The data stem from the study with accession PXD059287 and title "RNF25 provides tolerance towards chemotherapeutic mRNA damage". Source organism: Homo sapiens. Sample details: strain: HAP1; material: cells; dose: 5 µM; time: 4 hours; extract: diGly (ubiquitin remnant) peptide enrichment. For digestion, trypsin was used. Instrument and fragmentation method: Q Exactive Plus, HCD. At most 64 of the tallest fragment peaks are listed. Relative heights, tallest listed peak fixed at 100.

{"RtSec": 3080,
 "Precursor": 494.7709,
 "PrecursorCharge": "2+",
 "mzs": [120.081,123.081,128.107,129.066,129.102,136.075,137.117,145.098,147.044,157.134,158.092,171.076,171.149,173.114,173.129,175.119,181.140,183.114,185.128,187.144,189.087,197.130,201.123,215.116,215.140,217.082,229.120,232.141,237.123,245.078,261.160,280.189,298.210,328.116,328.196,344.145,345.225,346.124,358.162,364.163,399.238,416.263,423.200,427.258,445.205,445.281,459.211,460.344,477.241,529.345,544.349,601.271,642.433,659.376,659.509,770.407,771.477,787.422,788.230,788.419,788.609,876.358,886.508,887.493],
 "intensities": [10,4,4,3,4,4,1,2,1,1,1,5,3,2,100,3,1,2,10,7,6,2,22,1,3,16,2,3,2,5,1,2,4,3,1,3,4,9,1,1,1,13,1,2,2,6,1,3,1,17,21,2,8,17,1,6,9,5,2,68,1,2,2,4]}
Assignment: TVEDVFLR(+10.01), probability 0.99
Modified residues: a heavy SILAC label on R8 | Chemical formula: C38[13C]6H71N7[15N]4O14 | Precursor mass error: +0.8 ppm | Source protein: Small ribosomal subunit protein uS3m (MRPS24, Q96EL2) | Species: Homo sapiens
Assigned peaks:
120.081 → imm F
173.129 → a_2
183.114 → b_2-H2O
185.128 → y_1
201.123 → b_2
217.082 → int(ED-CO)
229.120 → int(VE)
245.078 → int(ED)
261.160 → int(FL)
298.210 → y_2
344.145 → int(VED)
445.281 → y_3
544.349 → y_4
659.376 → y_5
770.407 → y_6-H2O
788.419 → y_6
887.493 → y_7